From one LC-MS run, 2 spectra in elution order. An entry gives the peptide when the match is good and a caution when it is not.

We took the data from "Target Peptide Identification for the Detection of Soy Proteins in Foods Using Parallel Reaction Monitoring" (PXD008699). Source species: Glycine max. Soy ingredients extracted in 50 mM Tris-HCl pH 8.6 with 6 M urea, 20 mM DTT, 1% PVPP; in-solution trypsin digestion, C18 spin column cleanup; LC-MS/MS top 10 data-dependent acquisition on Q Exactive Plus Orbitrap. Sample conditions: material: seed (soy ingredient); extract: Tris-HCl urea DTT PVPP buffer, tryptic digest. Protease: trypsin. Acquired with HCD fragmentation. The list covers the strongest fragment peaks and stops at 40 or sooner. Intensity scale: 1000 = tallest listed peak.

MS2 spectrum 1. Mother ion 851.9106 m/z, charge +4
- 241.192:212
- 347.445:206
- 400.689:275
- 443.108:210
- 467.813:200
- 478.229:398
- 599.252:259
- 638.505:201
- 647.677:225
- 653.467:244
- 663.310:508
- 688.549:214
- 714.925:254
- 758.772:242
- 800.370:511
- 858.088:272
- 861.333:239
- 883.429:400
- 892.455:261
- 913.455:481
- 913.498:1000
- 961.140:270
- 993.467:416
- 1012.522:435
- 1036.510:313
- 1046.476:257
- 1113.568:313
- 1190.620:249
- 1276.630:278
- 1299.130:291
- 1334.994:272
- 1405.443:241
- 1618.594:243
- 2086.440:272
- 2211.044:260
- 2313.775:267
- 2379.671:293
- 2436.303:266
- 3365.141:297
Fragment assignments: 800.370 y7, 400.689 y7++, 913.455 y8 +L, 1012.522 y9 +V, 1113.568 y10 +T, 1276.630 y11 +Y, 993.467 y18++, 478.229 b4, 663.310 b6 +GQ, 1036.510 b9 +PIY, 883.429 b16++
Candidate sequences:
1) FSKN(deam)GQPIYHFVGTSTFSEYTVLHEGC(cam)VAK (probable, 85%)
Modifications: deamidation on N4 and carbamidomethylation on C27

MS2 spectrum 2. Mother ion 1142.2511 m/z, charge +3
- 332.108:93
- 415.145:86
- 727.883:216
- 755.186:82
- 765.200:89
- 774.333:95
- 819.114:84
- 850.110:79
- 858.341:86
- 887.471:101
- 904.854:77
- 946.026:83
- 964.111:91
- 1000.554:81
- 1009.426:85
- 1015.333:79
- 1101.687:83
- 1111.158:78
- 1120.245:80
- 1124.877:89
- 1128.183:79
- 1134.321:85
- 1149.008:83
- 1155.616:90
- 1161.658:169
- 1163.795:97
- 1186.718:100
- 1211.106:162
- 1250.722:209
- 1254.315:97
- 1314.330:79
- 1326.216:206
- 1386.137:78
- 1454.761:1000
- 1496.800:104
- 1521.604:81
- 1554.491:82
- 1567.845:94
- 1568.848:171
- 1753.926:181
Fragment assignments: 887.471 y7, 1000.554 y8 +I, 1454.761 y12, 727.883 y12++, 1567.845 y13 +L, 1753.926 y15 +N(deam)A, 1326.216 y25++, 1496.800 y28++ +PMI, 332.108 b3 +TN(deam)D, 774.333 b7, 415.145 b4-H2O, 1568.848 y13 13C
Candidate sequences:
1) TN(deam)DTPMIGTLAGANSLLN(deam)ALPEEVIQHTFNLK (favoured, 70%)
2) TN(deam)DTPMIGTLAGAN(deam)SLLNALPEEVIQHTFNLK (outside chance, 10%)
3) TN(deam)DTPMIGTLAGANSLLNALPEEVIQHTFNLK selected as M+1 (outside chance, 5%)
Taxon: Glycine max